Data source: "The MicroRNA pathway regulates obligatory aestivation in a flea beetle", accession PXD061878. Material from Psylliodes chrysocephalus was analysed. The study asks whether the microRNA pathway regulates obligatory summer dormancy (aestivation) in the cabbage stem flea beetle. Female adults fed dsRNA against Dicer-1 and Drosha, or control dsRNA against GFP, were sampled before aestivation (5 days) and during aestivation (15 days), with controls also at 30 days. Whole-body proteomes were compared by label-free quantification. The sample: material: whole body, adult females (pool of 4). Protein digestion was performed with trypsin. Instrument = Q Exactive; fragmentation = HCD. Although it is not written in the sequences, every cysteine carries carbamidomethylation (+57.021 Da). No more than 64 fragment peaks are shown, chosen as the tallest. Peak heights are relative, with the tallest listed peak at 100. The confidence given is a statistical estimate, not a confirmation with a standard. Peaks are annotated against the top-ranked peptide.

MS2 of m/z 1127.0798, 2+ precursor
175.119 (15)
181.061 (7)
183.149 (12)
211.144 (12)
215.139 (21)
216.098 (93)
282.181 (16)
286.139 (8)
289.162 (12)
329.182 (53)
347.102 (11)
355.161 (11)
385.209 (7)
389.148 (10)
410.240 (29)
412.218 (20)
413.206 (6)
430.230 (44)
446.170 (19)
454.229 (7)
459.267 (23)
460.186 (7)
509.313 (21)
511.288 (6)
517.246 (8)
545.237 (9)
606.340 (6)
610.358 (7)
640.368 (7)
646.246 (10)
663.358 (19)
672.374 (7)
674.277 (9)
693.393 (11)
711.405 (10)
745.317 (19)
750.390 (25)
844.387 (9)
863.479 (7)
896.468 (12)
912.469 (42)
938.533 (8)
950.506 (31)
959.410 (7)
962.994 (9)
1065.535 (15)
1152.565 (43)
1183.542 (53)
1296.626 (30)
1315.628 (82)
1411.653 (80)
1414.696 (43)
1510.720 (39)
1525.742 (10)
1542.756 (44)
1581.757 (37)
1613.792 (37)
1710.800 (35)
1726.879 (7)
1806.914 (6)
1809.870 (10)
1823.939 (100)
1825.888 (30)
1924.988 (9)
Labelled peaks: 175.119 y1 +R, 289.162 y2 +N, 459.267 y4 +GI, 606.340 y5 +F, 663.358 y6 +G, 750.390 y7 +S, 863.479 y8 +L, 950.506 y9 +S, 1065.535 y10 +D, 1152.565 y11 +S, 1315.628 y12 +Y, 1414.696 y13 +V, 1542.756 y14 +Q, 1613.792 y15 +A, 1726.879 y16 +L, 1823.939 y17 +P, 912.469 y17²⁺, 1924.988 y18 +T, 962.994 y18²⁺, 216.098 b2 +SQ, 329.182 b3 +L, 430.230 b4 +T, 640.368 b6 +PL, 711.405 b7 +A, 938.533 b9 +QV, 1525.742 y14-NH3, 1806.914 y17-NH3, 412.218 b4-H2O, 413.206 b4-NH3, 693.393 b7-H2O, 183.149 internal PL-CO, 211.144 internal PL, 215.139 internal LT, 282.181 internal PLA, 410.240 internal PLAQ, 509.313 internal PLAQV, 672.374 internal PLAQVY
Proposed sequence: SQLTPLAQVYSDSLSGFGINR - 99%
Modifications: none; Molecular formula: C99H157N27O33; Mass error: +0.6 ppm; Backbone bonds with an ion: 18 of 20; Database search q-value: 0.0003; Observed mass: 2252.145 Da